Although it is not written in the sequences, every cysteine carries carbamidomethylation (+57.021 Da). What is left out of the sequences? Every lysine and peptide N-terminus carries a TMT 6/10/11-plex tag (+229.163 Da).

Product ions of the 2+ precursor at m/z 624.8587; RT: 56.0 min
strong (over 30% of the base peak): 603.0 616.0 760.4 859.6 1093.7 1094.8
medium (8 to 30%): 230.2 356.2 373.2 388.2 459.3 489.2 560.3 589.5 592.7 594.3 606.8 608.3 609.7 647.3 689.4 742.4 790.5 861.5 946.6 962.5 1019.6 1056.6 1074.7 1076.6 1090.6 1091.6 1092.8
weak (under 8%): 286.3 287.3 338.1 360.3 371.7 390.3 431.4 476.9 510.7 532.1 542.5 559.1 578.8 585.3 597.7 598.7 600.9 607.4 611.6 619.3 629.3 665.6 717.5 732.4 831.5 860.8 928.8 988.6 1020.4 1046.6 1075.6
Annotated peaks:
ion	m/z
y3	390.3
y4	489.2
y6	689.4
y7	790.5
y8	861.5
y9	962.5
b1	287.3
b2	388.2
b3	459.3
b4	560.3
b5	647.3
b6	760.4
b7	859.6
b8	946.6
b9	1074.7
y2-NH3	286.3
y3-NH3	373.2
y5-NH3	585.3
b5-H2O	629.3
b6-H2O	742.4
b9-H2O	1056.6
a2	360.3
a5	619.3
a6	732.4
a7	831.5
a9	1046.6
prec-H2O(2+)	616.0
b9 M+1	1075.6
Best hit: GTATSLVSQR (very high, 99%)
Molecular formula: C49[13C]4H94N15[15N]O18; Calculated monoisotopic mass: 1247.7037 Da; Error: -0.6 ppm; Matched intensity: 52%; Bond coverage: 9 of 9; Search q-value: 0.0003; Species: Paratrimastix pyriformis; Order taken from the database: none

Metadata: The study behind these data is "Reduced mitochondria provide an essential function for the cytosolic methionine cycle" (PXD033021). This sample is of Paratrimastix pyriformis origin. Sample conditions: material: cells; tmt channels: differential centrifugation subcellular fractions (LOPIT). Proteolysis was carried out with trypsin. Mass spectrometer Orbitrap Fusion, fragmentation CID. Fragment masses are of low resolution, good to about 0.5 m/z.